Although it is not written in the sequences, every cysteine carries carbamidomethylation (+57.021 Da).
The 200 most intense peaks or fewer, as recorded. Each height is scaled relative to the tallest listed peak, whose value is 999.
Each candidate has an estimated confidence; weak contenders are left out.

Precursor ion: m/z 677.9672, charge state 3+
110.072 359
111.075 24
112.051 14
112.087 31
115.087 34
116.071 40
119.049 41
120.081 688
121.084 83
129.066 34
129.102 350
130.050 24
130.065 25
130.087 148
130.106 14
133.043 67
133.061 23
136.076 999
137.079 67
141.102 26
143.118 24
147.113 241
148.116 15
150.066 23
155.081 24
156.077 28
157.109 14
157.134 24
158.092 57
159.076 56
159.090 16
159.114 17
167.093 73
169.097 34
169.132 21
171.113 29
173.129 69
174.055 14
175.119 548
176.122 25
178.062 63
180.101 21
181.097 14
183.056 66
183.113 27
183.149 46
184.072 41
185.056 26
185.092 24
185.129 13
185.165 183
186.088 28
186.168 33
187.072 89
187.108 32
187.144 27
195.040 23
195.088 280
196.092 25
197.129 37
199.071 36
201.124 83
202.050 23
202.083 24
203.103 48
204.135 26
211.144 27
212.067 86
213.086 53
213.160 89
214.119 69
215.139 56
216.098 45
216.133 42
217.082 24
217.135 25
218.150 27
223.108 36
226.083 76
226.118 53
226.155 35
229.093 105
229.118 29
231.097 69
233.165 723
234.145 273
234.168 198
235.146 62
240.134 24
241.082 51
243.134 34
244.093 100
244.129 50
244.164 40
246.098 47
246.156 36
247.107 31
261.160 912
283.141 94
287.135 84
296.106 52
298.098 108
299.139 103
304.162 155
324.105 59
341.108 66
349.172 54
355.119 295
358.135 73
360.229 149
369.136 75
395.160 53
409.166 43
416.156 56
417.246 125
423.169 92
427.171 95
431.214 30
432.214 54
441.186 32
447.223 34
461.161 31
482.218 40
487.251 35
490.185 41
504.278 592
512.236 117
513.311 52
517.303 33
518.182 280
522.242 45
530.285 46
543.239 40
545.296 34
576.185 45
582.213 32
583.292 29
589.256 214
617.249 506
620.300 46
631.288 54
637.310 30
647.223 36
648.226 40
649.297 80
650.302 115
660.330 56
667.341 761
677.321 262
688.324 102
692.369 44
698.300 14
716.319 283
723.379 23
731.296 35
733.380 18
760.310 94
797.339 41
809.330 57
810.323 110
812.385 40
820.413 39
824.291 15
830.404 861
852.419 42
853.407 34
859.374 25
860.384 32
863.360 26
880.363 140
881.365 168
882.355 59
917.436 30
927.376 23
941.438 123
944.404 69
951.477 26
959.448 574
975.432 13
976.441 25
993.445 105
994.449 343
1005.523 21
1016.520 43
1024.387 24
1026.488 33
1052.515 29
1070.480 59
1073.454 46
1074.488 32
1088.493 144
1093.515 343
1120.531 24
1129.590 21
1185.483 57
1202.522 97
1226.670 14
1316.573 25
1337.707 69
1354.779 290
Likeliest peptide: GHCYVVNNEEYYSIER [confident, 99%]
PTMs: only the fixed ones
Matched intensity: 46%
Order not fixed by the main ion series: G1-H2
Peak identities:
110.072: immonium H
111.075: immonium H isotope
112.087: immonium R-NH3
133.043: immonium C(cam)
136.076: immonium Y
137.079: immonium Y isotope
157.109: y1-H2O
158.092: y1-NH3
167.093: a2
173.129: internal SI-CO
175.119: y1
176.122: y1 isotope
178.062: b3++
183.113: internal SI-H2O
195.088: b2
196.092: b2 isotope
201.124: internal SI
214.119: internal VN
215.139: internal IE-CO
216.098: internal NE-CO
226.083: internal NE-H2O
229.093: internal NN
243.134: internal IE
244.093: internal NE
244.129: y4-NH3++
287.135: y2-NH3
298.098: internal HC
304.162: y2
355.119: b3
358.135: internal NNE
417.246: y3
423.169: internal CYV
461.161: internal HCY
487.251: y4-NH3
490.185: a4
504.278: y4
518.182: b4
522.242: internal CYVV
589.256: a5
617.249: b5
667.341: y5
688.324: a6
716.319: b6
830.404: y6
927.376: b8-NH3
941.438: y7-H2O
944.404: b8
959.448: y7
1070.480: y8-H2O
1073.454: b9
1088.493: y8
1202.522: y9
1316.573: y10

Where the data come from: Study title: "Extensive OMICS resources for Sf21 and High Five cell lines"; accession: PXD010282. Species listed for the study: Spodoptera frugiperda and Trichoplusia ni. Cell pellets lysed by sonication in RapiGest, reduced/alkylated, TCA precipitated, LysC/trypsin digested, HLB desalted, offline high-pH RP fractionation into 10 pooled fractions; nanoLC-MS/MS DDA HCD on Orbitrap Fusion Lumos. Digestion protease: trypsin. The software merged each recognised isotope cluster into one peak at charge 1.